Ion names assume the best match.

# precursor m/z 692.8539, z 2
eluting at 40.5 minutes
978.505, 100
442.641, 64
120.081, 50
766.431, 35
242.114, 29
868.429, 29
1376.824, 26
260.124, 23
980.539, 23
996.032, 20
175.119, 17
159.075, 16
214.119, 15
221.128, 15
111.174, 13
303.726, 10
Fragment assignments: immonium F = 120.08; b2 = 159.08; y1 = 175.12; b3-H2O = 242.11; b3 = 260.12; y7 = 766.43; y9 = 978.51
Candidates, best first: {"TGTFPDANGVLHR": 0.90}
Modified residues: none
Molecular formula: C60H93N19O19
Precursor mass error: +2.7 ppm
Intensity explained: 56%
Observed mass: 1383.693 Da
Residues the ladder does not order: T1-G2, P5-D6, A7-H12

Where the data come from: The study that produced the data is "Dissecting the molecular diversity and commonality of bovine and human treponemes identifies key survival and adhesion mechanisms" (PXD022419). Digestion was done with trypsin. Recorded on Q Exactive.